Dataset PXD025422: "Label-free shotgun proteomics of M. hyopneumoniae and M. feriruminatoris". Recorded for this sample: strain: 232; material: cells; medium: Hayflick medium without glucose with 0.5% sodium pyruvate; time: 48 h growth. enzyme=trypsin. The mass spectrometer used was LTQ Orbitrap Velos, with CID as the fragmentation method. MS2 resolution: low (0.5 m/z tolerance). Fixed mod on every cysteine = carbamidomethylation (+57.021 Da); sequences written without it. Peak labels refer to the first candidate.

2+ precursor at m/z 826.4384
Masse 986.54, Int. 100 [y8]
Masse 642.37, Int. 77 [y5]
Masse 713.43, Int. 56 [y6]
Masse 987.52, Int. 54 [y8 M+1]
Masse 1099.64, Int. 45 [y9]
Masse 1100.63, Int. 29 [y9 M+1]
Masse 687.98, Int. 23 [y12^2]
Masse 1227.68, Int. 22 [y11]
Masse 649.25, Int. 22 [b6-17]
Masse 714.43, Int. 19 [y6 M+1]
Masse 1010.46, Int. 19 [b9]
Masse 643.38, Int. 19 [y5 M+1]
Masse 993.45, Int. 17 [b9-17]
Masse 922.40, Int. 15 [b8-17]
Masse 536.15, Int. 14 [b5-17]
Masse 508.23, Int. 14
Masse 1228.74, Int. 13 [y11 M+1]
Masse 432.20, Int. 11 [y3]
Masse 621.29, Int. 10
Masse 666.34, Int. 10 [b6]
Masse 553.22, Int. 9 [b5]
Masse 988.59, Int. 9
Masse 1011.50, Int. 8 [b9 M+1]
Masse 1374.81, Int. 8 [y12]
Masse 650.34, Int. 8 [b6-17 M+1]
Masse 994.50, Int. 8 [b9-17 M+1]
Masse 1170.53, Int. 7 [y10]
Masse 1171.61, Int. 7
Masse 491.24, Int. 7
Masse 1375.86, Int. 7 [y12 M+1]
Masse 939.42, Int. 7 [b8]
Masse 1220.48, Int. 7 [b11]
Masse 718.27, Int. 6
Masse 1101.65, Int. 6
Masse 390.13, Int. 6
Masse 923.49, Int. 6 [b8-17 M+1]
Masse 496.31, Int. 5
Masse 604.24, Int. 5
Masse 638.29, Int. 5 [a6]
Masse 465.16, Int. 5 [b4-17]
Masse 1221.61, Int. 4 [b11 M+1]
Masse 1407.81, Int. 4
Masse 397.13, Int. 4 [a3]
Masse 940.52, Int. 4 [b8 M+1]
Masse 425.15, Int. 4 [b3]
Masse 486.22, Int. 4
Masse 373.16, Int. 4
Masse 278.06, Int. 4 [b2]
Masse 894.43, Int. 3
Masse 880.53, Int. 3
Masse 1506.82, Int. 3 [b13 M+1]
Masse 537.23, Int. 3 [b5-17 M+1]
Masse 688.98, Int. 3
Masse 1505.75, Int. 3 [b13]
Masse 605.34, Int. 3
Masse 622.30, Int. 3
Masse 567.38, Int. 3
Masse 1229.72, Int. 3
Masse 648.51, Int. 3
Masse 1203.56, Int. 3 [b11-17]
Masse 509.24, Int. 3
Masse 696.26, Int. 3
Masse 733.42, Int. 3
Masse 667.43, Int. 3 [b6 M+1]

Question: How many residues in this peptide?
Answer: The peptide is 14 residues long.

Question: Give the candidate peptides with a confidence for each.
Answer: YNFGAICIAPIWVK
Estimated confidence: firm, 99%
Runners-up: none

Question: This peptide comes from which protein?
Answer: Deoxyribose-phosphate aldolase (deoC, Q600B2, Mesomycoplasma hyopneumoniae), residues 31 to 44.